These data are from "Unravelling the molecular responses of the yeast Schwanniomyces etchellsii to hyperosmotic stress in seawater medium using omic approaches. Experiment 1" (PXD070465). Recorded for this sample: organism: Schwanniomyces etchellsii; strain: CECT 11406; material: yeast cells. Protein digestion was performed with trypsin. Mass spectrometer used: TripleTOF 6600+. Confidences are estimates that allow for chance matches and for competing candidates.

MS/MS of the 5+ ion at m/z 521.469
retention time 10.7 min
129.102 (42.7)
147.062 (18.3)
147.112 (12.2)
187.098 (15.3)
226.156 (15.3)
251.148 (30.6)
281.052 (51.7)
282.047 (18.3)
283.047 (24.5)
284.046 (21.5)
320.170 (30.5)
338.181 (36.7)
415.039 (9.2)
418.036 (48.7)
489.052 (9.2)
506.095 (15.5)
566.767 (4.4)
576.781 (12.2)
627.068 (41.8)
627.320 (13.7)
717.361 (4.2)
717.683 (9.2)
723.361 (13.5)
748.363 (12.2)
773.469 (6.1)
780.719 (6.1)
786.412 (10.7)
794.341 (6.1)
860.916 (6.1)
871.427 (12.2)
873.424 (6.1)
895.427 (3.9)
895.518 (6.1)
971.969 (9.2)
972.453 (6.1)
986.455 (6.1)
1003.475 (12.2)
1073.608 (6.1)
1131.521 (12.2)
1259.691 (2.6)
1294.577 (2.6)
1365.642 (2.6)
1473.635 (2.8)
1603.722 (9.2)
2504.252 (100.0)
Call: VSLHPKPLKGDWNGAGC[Carbamidomethyl]HTNVSTK
Certainty: 0.90
Alternatives: none
PTMs: carbamidomethylation on C17
Chemical formula: C113H179N35O34S
Intensity explained: 37%
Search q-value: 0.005
Neutral mass: 2602.309 Da
Annotated peaks:
m/z 129.102: y1-H2O
m/z 147.112: y1
m/z 320.170: internal-SLH-H2O
m/z 338.181: internal-SLH
m/z 786.412: y7
m/z 986.455: y9-NH3
m/z 1003.475: y9
m/z 1131.521: y11
m/z 1603.722: y15
m/z 2504.252: y23